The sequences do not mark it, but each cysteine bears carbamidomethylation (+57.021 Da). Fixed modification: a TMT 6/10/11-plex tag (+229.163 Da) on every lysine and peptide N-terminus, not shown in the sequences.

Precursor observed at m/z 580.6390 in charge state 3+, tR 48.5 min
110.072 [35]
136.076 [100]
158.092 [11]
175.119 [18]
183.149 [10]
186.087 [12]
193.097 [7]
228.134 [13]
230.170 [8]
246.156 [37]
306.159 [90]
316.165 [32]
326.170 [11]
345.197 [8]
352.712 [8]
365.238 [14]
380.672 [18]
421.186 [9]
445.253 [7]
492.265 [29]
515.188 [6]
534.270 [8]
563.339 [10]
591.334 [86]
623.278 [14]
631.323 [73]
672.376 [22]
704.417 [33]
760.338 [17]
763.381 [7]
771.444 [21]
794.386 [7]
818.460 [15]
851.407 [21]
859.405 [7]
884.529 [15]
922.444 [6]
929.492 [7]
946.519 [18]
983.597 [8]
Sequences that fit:
#1 DFVINAGYPLDMR	99%
Calculated mass: 1738.8915 Da; Precursor error: +2.1 ppm; Intensity explained: 71%; Cleavages seen: 12 of 12; Protein match: sulfate adenylyltransferase (sat, A0A6P1ZKR7); Location: 265-277; Species: Oceanidesulfovibrio marinus; Neutral mass: 1738.895 Da; Residues the ladder does not order: none
What each peak is:
mz,ion
136.076,immonium Y
158.092,y1-NH3
175.119,y1
186.087,internal NA
228.134,internal IN
230.170,whole tag
306.159,y2
316.165,y5(2+)
326.170,internal PLD
345.197,b1
421.186,y3
492.265,b2
534.270,y4
563.339,a3
591.334,b3
631.323,y5
704.417,b4
794.386,y6
818.460,b5
851.407,y7
922.444,y8
929.492,b7-NH3
946.519,b7

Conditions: Organism of origin: Oceanidesulfovibrio marinus. The sample: run type: fraction series; strain: CS1; material: cells. Digestion protease: trypsin. Instrument = Q Exactive Plus; fragmentation = HCD.